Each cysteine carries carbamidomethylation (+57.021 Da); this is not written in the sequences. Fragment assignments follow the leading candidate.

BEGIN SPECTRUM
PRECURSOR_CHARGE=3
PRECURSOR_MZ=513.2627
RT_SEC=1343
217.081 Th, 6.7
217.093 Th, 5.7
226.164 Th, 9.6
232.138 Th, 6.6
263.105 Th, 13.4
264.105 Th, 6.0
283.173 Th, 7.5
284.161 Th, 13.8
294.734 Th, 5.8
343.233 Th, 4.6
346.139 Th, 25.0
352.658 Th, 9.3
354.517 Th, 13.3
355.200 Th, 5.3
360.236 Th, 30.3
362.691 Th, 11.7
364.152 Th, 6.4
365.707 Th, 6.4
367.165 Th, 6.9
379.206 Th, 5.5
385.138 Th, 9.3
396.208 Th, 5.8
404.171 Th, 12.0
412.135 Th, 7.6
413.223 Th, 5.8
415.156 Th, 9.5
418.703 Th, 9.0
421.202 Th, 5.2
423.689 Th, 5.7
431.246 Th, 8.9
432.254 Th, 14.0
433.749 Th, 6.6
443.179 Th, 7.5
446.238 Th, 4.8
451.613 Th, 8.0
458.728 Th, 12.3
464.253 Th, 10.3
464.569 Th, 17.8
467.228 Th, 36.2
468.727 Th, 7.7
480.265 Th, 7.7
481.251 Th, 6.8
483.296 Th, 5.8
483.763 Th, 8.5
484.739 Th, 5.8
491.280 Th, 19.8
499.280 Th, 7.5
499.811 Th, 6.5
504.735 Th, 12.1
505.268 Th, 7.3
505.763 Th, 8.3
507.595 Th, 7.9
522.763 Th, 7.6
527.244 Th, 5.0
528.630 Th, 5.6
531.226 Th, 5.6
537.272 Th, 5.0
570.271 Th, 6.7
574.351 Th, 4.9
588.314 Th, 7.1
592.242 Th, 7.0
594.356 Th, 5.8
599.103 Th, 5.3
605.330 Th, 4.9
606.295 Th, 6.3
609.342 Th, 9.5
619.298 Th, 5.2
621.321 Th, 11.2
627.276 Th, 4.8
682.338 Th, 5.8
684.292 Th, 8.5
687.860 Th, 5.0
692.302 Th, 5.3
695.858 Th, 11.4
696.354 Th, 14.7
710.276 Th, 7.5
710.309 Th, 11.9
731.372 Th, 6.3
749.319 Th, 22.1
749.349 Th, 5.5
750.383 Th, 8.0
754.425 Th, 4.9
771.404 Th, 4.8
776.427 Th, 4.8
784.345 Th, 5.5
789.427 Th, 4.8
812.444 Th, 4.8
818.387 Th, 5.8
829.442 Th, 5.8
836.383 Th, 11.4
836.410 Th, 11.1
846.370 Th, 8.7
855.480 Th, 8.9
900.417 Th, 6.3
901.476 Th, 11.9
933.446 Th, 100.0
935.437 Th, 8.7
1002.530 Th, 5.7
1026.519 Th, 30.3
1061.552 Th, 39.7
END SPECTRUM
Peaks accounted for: y2 +GR (232.14); y3 +K (360.24); y4 +M (491.28); y6 +EE (749.35); y7 +S (836.38); y7^2 (418.70); y8 +P (933.45); y8^2 (467.23); y9 +K (1061.55); y12^2 +DTI (695.86); b2 +FD (263.11); b3 +T (364.15); b5 +IK (605.33); b7 +PS (789.43); b12^2 (682.34); y7-H2O (818.39); y9-NH3^2 (522.76); b3-H2O (346.14); b5-NH3 (588.31); b7-H2O (771.40); precursor-NH3^3 (507.60); internal PSEE (443.18); y12^2 isotope (696.35)
First choice: FDTIKPSEEMKGR [99%]
Modifications: none | Chemical formula: C66H108N18O22S | Bond coverage: 11 of 12 | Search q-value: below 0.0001 | Order taken from the database: none

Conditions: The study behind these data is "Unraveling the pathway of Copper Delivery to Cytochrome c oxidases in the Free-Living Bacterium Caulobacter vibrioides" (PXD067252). The sample was prepared from Caulobacter vibrioides NA1000. Conditions of this sample: strain: NA1000; material: whole cells. Enzymatic digestion was performed using trypsin. Instrument used: timsTOF Pro.